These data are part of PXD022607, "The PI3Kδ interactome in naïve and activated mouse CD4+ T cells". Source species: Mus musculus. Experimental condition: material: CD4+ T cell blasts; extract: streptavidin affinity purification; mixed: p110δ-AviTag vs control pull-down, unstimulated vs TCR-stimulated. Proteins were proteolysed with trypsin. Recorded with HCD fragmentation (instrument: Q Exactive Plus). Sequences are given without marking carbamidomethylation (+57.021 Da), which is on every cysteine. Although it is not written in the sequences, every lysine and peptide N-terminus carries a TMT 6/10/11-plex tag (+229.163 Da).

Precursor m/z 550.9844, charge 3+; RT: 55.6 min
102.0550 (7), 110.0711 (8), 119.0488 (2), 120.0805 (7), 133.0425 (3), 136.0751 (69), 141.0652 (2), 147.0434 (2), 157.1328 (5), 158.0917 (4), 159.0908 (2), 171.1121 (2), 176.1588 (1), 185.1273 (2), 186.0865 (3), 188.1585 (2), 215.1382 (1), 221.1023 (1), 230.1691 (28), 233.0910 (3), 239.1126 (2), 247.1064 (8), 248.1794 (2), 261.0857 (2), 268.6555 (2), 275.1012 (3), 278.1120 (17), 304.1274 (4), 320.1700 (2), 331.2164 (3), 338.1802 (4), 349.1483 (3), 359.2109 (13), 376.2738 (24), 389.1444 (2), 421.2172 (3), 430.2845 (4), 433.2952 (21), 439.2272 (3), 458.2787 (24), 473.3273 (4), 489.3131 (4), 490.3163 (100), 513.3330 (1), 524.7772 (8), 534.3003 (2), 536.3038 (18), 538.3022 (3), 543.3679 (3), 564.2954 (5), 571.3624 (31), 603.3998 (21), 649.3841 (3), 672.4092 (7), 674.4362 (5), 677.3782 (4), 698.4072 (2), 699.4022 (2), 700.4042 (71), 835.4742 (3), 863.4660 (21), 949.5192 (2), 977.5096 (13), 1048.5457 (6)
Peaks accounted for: 376.2738 is y1 +K | 433.2952 is y2 +G | 490.3163 is y3 +G | 603.3998 is y4 +L | 674.4362 is y5 +A | 359.2109 is b1 +E | 458.2787 is b2 +V | 571.3624 is b3 +L | 700.4042 is b4 +E | 863.4660 is b5 +Y | 977.5096 is b6 +N | 1048.5457 is b7 +A | 331.2164 is a1 | 430.2845 is a2 | 543.3679 is a3 | 672.4092 is a4 | 835.4742 is a5 | 949.5192 is a6 | 157.1328 is internal AL-CO | 158.0917 is internal NA-CO | 171.1121 is internal LG | 185.1273 is internal AL | 186.0865 is internal NA | 278.1120 is internal YN | 349.1483 is internal YNA | 102.0550 is immonium E | 136.0751 is immonium Y | 230.1691 is intact tag
Candidate: EVLEYNALGGK (confidence 0.99)
Monoisotopic mass: 1649.9394 Da
Error: -4.9 ppm
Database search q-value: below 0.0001
Precursor neutral mass: 1649.931 Da
Order not fixed by the main ion series: none